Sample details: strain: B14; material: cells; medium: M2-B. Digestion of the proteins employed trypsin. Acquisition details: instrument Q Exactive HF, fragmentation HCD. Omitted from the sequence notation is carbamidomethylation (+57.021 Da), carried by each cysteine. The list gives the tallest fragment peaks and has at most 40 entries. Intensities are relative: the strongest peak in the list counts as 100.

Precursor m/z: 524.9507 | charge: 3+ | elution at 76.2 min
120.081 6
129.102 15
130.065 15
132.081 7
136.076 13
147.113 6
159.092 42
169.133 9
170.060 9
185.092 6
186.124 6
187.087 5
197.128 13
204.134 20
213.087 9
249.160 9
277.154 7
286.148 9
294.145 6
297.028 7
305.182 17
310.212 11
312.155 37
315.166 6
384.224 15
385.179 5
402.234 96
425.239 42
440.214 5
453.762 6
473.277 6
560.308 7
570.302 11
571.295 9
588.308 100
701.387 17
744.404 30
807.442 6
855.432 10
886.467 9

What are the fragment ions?
y_1 = 147.113, y_2 = 204.134, y_3 = 305.182, y_4 = 402.234, y_7 = 744.404, b_2 = 213.087, b_3 = 312.155, b_4 = 425.239, b_5 = 588.308, b_6 = 701.387, b_8 = 886.467, y_1-H2O = 129.102, y_2-H2O = 186.124, y_4-H2O = 384.224, y_5-NH3²⁺ = 286.148, y_8-NH3 = 855.432, b_3-H2O = 294.145, a_2 = 185.092, a_5 = 560.308, int. PV-CO = 169.133, int. PV = 197.128, int. LY-CO = 249.160, int. LY = 277.154, int. PVL = 310.212, int. PVLY = 473.277, imm. Y = 136.076, imm. W = 159.092

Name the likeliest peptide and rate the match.
DPVLYIQGVWPTGK (confident)

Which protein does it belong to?
Probable periplasmic serine endoprotease DegP-like (htrA, D8DWJ3), residues 468 to 481.

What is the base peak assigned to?
The ion observed at m/z 588.308 is b_5. It represents the first 5 residues (DPVLY), charge 1+.

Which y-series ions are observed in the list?
y1, y2, y3, y4 and y7.

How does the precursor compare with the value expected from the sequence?
That is an error of -2.9 ppm, since the calculated m/z is 524.9522.